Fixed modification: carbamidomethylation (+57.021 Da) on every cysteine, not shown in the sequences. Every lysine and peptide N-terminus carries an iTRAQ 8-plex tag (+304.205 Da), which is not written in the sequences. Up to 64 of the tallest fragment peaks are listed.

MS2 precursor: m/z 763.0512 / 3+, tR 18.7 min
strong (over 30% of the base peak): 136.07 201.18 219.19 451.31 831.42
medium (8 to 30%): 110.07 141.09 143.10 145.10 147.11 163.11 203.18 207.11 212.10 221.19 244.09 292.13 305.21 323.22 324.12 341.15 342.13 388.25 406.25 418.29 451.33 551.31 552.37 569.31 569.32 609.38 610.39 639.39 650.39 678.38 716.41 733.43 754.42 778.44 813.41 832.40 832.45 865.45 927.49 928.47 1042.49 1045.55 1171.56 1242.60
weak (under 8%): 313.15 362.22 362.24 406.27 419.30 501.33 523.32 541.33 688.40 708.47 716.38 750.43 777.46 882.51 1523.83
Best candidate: TYFDPNEAYQDSTK [secure, 99%]
Chemical formula: C88[13C]14H151N23[15N]2O34; Error: +2.3 ppm; Matched intensity: 36%
Fragment ions:
ion	m/z
Imm-Y	136.07
b1+	406.25
a2+	541.33
b2-H2O+	551.31
y2+	552.37
b2+	569.32
y3+	639.39
a3+	688.40
b3+	716.41
y4+	754.42
b4-H2O+	813.41
b4+	831.42
y5-NH3+	865.45
b5+	928.47
y6+	1045.55
b7+	1171.56
b8+	1242.60

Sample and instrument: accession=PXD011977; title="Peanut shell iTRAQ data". The sample material stems from Arachis hypogaea. Conditions of this sample: run type: fraction series; material: shell; extract: high-pH reversed-phase peptide fraction; itraq channels: mixed treatment conditions. Proteolytic enzyme: trypsin. Mass spectrometer used: TripleTOF 5600.